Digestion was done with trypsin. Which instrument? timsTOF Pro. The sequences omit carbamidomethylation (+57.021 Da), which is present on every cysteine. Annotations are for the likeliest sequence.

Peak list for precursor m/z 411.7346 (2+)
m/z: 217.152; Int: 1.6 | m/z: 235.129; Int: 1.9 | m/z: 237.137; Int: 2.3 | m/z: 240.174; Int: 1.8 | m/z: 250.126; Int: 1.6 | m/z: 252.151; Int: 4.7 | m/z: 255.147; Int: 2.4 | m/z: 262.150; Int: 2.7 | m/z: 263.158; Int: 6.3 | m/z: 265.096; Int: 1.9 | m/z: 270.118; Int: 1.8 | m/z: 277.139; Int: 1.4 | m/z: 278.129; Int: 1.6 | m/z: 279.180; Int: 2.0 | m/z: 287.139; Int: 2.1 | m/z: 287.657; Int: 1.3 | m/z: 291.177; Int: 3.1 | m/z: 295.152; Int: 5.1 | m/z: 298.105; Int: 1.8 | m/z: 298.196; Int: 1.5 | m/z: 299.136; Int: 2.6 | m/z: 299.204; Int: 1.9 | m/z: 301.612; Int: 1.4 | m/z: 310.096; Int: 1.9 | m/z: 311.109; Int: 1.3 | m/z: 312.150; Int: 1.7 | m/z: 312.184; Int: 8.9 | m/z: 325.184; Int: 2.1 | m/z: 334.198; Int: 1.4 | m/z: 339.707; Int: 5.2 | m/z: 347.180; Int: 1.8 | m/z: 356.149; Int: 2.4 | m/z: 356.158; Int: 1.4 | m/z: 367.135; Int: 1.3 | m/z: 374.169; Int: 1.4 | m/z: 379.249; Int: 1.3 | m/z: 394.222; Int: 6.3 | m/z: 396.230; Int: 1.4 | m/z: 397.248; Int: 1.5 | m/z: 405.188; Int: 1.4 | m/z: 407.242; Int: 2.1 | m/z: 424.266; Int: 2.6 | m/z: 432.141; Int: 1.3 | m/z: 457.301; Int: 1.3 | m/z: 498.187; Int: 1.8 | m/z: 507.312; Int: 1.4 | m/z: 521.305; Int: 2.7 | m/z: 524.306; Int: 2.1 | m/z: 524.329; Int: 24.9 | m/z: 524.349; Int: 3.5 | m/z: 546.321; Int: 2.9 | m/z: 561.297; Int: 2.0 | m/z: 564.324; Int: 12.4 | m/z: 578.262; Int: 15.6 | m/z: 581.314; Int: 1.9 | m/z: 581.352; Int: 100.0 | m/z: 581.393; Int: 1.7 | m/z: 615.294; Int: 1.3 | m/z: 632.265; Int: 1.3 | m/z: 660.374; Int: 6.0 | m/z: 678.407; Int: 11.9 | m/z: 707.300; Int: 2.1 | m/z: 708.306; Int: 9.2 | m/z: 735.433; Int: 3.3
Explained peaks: int VH at 237.137 | y5(2+) at 291.177 | y2-NH3 at 295.152 | b4 at 299.136 | y6(2+) at 339.707 | y3-NH3 at 394.222 | int GIVH at 407.242 | y4-NH3 at 507.312 | y4 at 524.329 | y5-NH3 at 564.324 | y5 at 581.352 | y6 at 678.407 | y7 at 735.433
Best match: SGPGIVHR, 0.95
PTMs: none
Formula: C35H59N13O10
Monoisotopic mass: 821.4508 Da
Share of listed intensity explained: 58%
Neutral mass: 821.455 Da
Peptide ends: one end was not made by the enzyme
Stretches of unproven order: I5-R8